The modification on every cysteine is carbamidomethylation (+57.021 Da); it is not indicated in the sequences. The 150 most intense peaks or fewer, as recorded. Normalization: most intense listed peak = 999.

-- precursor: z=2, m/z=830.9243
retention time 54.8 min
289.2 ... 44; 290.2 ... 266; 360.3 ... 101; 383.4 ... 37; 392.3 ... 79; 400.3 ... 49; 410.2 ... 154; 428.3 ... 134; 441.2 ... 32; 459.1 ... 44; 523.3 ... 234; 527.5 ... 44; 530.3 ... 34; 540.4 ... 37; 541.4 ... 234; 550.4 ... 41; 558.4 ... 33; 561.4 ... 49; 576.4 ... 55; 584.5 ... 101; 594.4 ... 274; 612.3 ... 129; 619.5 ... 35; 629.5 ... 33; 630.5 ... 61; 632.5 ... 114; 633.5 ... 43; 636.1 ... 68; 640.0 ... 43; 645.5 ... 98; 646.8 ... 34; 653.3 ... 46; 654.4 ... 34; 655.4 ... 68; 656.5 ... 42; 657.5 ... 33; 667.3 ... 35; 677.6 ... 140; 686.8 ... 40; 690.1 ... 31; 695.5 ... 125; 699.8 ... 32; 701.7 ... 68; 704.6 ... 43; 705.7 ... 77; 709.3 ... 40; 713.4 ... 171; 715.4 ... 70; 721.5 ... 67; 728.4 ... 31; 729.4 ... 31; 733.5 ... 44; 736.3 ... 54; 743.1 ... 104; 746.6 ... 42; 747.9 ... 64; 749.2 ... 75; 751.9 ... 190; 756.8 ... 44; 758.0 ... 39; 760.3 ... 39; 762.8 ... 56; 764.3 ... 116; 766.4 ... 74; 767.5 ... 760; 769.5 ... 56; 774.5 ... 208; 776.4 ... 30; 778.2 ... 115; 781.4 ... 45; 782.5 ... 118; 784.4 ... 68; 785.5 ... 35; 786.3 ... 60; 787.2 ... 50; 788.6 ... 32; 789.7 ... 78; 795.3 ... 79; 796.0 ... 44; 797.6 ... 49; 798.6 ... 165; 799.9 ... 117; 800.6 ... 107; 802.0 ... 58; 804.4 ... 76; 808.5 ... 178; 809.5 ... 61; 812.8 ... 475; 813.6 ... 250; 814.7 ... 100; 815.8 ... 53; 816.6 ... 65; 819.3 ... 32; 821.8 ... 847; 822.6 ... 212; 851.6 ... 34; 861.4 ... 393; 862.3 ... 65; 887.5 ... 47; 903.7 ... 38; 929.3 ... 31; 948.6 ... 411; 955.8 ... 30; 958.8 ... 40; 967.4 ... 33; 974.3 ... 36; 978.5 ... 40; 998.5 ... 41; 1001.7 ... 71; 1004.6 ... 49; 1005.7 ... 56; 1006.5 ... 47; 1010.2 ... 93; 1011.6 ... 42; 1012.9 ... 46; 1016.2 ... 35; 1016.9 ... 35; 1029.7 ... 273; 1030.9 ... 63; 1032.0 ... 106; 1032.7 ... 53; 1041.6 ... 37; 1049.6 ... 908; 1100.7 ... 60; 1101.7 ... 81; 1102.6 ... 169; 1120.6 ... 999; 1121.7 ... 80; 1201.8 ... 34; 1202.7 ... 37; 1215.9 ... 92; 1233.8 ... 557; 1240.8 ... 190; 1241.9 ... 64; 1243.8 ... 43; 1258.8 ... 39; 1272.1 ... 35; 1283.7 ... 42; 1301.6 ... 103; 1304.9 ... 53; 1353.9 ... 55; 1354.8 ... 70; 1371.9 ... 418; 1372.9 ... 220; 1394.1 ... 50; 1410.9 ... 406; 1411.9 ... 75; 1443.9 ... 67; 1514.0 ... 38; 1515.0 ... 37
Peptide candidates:
1. TGPTAIATSSEDAVAAAK (very high)
Matched intensity: 43%; Bonds covered: 12 of 17; Protein: Large ribosomal subunit protein uL10 (rplJ, A6QEJ1); Residues: 77-94
Fragment ions: 289.2 (y3), 360.3 (y4), 400.3 (a5), 410.2 (b5-H2O), 428.3 (b5), 523.3 (b6-H2O), 530.3 (y6), 541.4 (b6), 584.5 (a7), 594.4 (b7-H2O), 612.3 (b7), 645.5 (y7), 695.5 (b8-H2O), 713.4 (b8), 743.1 (y16-H2O^2), 751.9 (y16^2), 774.5 (y8), 782.5 (b9-H2O), 821.8 (precursor-H2O^2), 861.4 (y9), 862.3 (y9+i), 887.5 (b10), 948.6 (y10), 998.5 (b11-H2O), 1049.6 (y11), 1102.6 (y12-H2O), 1120.6 (y12), 1121.7 (y12+i), 1202.7 (b13), 1233.8 (y13), 1283.7 (b14-H2O), 1301.6 (b14), 1354.8 (b15-H2O)

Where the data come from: The origin of the sample is Staphylococcus aureus subsp. aureus str. Newman. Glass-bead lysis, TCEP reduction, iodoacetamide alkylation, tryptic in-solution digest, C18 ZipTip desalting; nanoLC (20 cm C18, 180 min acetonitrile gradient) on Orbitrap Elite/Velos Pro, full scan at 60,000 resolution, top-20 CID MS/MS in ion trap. Experimental condition: strain: Newman; material: cells; medium: chemically defined medium without methionine; treatment: methionine addition after methionine deprivation; dose: 10 mM methionine; time: 60 min after methionine addition; method: Orbitrap Elite, label-free. Cleaved with trypsin. Ion dissociation was performed by CID. MS2 resolution: low (0.5 m/z tolerance).